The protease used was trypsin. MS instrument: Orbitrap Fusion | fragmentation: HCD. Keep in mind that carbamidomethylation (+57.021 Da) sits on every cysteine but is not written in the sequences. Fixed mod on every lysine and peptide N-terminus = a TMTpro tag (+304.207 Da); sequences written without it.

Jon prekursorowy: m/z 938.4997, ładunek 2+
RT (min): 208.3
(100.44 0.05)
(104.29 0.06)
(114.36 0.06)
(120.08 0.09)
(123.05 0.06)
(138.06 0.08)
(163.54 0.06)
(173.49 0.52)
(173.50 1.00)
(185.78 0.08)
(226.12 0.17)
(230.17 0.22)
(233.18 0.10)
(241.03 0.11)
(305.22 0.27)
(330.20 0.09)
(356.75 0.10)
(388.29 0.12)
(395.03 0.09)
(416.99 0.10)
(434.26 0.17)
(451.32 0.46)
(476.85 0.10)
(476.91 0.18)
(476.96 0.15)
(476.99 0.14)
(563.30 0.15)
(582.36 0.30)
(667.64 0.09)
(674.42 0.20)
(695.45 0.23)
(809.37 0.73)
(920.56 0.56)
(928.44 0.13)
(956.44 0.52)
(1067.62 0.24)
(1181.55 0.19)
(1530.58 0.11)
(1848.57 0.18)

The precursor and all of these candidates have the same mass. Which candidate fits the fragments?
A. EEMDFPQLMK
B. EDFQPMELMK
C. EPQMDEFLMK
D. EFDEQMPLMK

Answer A: EEMDFPQLMK. b and y ions matched in the spectrum: 10 for A, 5 for B, 5 for C and 5 for D.

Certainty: firm, 99%
What each peak is: b4+ at 809.37, y5+ at 920.56, b5+ at 956.44, y1+ at 451.32, y2+ at 582.36, whole tag at 305.22, y6+ at 1067.62, y3+ at 695.45, b7+ at 1181.55, b1+ at 434.26, internal PQ at 226.12, b2+ at 563.30, a5+ at 928.44, imm. F at 120.08